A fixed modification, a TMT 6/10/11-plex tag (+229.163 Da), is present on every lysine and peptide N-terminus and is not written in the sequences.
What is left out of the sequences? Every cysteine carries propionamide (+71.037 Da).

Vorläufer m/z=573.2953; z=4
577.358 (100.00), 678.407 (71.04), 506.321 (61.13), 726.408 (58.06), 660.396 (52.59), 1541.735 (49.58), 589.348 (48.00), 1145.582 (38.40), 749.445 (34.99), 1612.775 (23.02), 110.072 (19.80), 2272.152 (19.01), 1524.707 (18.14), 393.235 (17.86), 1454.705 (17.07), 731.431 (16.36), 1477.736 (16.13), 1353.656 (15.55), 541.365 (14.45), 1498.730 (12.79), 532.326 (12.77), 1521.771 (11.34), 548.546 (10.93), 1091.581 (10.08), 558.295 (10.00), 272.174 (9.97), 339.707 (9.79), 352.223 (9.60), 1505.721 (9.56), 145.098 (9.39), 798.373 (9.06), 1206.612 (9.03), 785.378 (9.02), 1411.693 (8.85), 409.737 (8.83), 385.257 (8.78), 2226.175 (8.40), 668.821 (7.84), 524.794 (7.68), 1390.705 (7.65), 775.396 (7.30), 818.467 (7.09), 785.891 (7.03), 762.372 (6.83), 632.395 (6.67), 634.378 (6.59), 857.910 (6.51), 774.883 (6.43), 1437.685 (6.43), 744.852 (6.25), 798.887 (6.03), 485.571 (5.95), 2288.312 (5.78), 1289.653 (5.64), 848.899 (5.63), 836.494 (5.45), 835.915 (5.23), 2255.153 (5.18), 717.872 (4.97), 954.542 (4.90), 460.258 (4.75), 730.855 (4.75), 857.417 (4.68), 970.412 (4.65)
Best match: YLATASTM[+15.9949]DHAR[+0.9840]HGFLPR - 90%
Mods: oxidation on M8 and citrullination on R12
Monoisotopic mass: 2289.1527 Da
Bond coverage: 15 of 17
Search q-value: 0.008
Observed mass: 2289.152 Da
Order not shown by the fragments: A11-R12, P17-R18
Peak labels: imm H (110.072) | y2 (272.174) | y3 (385.257) | b1 (393.235) | y12^3+ (485.571) | b2 (506.321) | y4 (532.326) | b3 (577.358) | y5 (589.348) | b4-H2O (660.396) | b10^2+ (668.821) | b4 (678.407) | y6 (726.408) | b5-H2O (731.431) | b5 (749.445) | y13-H2O^2+ (762.372) | y14-NH3^2+ (798.373) | b6-H2O (818.467) | y15-NH3^2+ (848.899) | y15^2+ (857.417) | y8 (954.542) | y9 (1091.581) | parent^2+ (1145.582) | y10 (1206.612) | y11-CH4SO (1289.653) | y11 (1353.656) | y12-CH4SO (1390.705) | y12-NH3 (1437.685) | y12 (1454.705) | y13-CH4SO (1477.736) | y13-NH3 (1524.707) | y13 (1541.735) | y14 (1612.775)

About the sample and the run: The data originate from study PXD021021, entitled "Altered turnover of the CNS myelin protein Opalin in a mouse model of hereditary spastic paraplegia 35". Source organism: Mus musculus. Sample details: material: brain myelin; mixed conditions: wild type and FA2H knockout at 6, 13 and 17 months. The proteins underwent trypsin digestion. Analysis was carried out on LTQ Orbitrap Velos. The software merged each recognised isotope cluster into one peak at charge 1.